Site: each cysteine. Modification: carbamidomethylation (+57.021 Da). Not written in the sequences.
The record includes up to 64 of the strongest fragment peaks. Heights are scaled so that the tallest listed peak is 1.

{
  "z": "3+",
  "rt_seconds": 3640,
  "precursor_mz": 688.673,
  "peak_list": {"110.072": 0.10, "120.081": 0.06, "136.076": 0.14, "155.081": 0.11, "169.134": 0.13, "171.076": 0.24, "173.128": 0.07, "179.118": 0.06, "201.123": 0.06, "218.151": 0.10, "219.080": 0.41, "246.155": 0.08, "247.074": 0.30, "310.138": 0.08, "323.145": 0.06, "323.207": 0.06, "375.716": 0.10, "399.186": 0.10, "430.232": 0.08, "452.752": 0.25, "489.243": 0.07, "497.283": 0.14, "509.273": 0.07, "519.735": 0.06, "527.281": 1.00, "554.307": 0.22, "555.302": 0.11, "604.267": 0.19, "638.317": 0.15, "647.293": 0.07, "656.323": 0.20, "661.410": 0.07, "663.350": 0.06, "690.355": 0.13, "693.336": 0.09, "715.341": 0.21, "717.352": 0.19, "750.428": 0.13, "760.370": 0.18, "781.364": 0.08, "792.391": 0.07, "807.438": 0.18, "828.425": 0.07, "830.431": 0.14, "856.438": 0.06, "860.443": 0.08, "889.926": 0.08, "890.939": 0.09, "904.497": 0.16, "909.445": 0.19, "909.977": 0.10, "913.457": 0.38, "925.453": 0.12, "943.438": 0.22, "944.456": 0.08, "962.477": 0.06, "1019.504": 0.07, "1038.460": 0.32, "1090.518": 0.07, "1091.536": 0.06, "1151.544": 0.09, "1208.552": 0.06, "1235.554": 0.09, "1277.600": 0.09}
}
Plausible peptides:
1) DMVGQHLQEIGSIEPPDAK: 0.99
Mods: none; Chemical formula: C88H142N24O31S; Explained intensity: 45%; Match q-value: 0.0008; Protein's organism: Rattus norvegicus; Observed mass: 2062.997 Da
Peak assignments:
y2	218.151
y4	430.232
y5	527.281
y6	656.323
y8	856.438
y9	913.457
b2	247.074
b7	781.364
b9	1038.460
b9++	519.735
b10	1151.544
b11	1208.552
y2-NH3	201.123
y5-H2O	509.273
y6-H2O	638.317
y13-NH3++	690.355
b12-H2O	1277.600
b14-H2O++	760.370
a2	219.080
internal PPD	310.138
internal GQH	323.145
Imm-H	110.072

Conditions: The sample material stems from Rattus norvegicus. The study profiles the proteins in two decellularized rat-derived scaffolds to judge their capacity to induce vascular regeneration as vascular grafts. It compares a decellularized polycaprolactone fiber skeleton reinforced biotube with decellularized thoracic artery using label-free proteomics. Sample conditions: material: decellularized polycaprolactone fiber reinforced biotube. Proteolytic enzyme: trypsin. Setup: Orbitrap Fusion, HCD.